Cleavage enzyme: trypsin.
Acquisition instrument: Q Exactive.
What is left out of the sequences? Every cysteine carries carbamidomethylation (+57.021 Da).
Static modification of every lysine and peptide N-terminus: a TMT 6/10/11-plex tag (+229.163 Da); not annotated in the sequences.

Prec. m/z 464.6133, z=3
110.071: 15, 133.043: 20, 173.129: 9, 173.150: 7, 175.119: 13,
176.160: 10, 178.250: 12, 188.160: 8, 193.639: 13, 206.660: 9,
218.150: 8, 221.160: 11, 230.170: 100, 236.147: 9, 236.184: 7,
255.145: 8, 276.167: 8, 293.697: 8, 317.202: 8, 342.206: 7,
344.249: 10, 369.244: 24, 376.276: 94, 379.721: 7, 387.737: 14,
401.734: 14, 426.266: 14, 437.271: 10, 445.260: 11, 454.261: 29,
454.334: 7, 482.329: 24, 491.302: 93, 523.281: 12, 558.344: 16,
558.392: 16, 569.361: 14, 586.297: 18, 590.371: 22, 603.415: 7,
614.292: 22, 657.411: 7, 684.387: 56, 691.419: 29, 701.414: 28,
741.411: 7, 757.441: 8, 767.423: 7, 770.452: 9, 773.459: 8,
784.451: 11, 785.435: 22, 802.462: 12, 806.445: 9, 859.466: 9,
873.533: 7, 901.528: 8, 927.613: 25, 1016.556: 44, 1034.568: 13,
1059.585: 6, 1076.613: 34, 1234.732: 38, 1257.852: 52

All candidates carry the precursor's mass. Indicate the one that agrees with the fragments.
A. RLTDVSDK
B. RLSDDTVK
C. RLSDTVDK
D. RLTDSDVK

Answer: C
Totals of matched b and y ions: 5 for A, 7 for B, 12 for C and 6 for D.

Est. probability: 0.99
Ion assignments:
* 376.276 = y(1)
* 491.302 = y(2)
* 590.371 = y(3)
* 691.419 = y(4)
* 806.445 = y(5)
* 193.639 = b(1)(2+)
* 293.697 = b(3)(2+)
* 701.414 = b(4)
* 802.462 = b(5)
* 401.734 = b(5)(2+)
* 901.528 = b(6)
* 1016.556 = b(7)
* 482.329 = b(2)-17
* 569.361 = b(3)-17
* 684.387 = b(4)-17
* 342.206 = b(4)-18(2+)
* 784.451 = b(5)-18
* 785.435 = b(5)-17
* 558.392 = a(3)
* 873.533 = a(6)
* 230.170 = intact tag